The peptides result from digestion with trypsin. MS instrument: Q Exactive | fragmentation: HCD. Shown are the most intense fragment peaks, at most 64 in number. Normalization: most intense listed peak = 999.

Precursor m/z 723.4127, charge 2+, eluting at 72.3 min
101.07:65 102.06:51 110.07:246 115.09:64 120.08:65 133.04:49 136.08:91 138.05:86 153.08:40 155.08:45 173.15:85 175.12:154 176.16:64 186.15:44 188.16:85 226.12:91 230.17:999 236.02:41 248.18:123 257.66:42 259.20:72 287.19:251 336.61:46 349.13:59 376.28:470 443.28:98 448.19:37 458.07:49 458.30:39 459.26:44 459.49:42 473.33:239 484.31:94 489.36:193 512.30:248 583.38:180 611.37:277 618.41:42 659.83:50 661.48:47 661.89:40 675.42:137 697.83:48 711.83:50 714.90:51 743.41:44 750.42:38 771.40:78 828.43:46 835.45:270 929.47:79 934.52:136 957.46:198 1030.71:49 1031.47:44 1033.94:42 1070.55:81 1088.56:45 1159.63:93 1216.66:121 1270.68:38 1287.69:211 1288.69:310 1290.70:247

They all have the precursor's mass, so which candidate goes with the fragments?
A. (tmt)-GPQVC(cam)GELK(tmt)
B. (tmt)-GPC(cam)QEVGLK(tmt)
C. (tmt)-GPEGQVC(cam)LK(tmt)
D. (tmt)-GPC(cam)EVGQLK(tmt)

Option A.

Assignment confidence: 99%
Assignments: {"immonium Q": 101.07, "immonium E": 102.06, "immonium C(cam)": 133.04, "cleaved tag": 230.17, "a1": 259.20, "b1": 287.19, "y1": 376.28, "a3": 484.31, "y2": 489.36, "b3": 512.30, "a4": 583.38, "b4": 611.37, "y3": 618.41, "y4": 675.42, "precursor-NH3++": 714.90, "a5": 743.41, "b5": 771.40, "b6": 828.43, "y5": 835.45, "a7": 929.47, "y6": 934.52, "b7": 957.46, "b8": 1070.55, "y8": 1159.63}